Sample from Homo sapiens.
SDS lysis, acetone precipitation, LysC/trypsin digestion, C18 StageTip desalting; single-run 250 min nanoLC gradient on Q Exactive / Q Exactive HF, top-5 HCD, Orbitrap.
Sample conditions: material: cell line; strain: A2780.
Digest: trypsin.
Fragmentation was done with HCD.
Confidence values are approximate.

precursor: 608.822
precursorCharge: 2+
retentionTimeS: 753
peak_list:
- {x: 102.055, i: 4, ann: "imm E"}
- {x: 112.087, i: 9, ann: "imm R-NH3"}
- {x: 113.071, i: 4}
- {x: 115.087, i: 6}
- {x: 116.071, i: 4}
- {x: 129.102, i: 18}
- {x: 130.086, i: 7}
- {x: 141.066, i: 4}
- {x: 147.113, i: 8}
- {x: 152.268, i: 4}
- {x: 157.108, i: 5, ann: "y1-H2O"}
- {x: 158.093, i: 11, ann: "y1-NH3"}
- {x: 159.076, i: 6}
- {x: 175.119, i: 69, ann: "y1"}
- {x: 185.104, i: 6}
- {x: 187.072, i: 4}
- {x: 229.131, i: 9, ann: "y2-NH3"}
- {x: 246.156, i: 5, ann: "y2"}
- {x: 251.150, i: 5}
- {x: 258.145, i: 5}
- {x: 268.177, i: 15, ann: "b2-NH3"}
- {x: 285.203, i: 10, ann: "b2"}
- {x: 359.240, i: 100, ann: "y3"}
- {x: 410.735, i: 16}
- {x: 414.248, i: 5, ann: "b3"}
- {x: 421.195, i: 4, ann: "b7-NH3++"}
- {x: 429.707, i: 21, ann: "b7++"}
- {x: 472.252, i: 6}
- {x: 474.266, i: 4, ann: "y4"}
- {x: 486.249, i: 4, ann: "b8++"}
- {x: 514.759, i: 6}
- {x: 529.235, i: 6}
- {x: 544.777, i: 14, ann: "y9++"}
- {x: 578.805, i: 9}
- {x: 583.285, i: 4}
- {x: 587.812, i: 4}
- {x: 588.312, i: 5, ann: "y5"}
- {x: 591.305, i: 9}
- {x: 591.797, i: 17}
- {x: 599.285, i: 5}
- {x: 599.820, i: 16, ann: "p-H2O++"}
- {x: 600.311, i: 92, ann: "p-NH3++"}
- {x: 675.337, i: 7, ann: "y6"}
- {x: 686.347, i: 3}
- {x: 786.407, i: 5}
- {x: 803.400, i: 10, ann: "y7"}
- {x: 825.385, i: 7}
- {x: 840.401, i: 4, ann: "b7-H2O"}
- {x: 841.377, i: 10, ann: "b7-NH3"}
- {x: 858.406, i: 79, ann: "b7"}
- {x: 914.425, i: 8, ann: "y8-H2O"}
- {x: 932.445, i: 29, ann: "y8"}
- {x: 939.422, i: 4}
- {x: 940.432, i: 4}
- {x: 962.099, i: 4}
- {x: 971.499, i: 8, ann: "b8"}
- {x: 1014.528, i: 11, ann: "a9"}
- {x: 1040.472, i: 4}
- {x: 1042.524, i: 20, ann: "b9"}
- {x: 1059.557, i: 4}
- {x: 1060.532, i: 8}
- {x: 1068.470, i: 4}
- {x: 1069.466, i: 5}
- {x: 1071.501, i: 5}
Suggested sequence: KREQSNDIAR
Confidence in the match: almost certain
Competing matches: -
PTMs: none
Chemical formula: C48H85N19O18
Calculated mass: 1215.6320 Da
Share of listed intensity explained: 73%
Taxon: Homo sapiens
Stretches of unproven order: none